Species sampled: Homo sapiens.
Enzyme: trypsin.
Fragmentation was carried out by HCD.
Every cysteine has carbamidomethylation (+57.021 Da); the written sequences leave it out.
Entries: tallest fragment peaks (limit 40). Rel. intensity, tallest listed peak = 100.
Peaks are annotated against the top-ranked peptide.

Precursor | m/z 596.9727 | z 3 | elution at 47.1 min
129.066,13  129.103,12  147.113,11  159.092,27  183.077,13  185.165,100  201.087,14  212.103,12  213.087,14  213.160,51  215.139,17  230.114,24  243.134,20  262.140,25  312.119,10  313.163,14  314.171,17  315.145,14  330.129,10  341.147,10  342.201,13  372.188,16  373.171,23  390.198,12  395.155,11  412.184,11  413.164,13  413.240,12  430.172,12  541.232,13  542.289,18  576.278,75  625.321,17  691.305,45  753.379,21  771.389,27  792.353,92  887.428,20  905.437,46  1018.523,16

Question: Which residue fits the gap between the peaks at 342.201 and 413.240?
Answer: It works out to 71.039, which fits alanine (A) (residue mass 71.037).

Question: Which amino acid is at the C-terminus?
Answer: Lysine (K).

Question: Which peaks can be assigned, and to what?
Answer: 147.113 -> y1 +K, 262.140 -> y2 +D, 390.198 -> y3 +Q, 576.278 -> y4 +W, 691.305 -> y5 +D, 792.353 -> y6 +T, 905.437 -> y7 +L, 1018.523 -> y8 +I, 213.160 -> b2 +VL, 342.201 -> b3 +E, 413.240 -> b4 +A, 771.389 -> b7 +ETQ, 129.103 -> y1-18, 372.188 -> y3-18, 373.171 -> y3-17, 887.428 -> y7-18, 625.321 -> b6-18, 753.379 -> b7-18, 185.165 -> a2, 183.077 -> internal EA-18, 201.087 -> internal EA, 212.103 -> internal TQ-18, 215.139 -> internal LT, 230.114 -> internal TQ, 243.134 -> internal LE, 312.119 -> internal EAE-18, 314.171 -> internal LEA, 315.145 -> internal WQ, 330.129 -> internal EAE, 430.172 -> internal DWQ, 159.092 -> imm W

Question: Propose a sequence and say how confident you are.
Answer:
#1 VLEAETQILTDWQDK (99%)

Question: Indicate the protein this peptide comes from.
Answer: Transcriptional adapter 3 (TADA3, O75528), residues 63 to 77.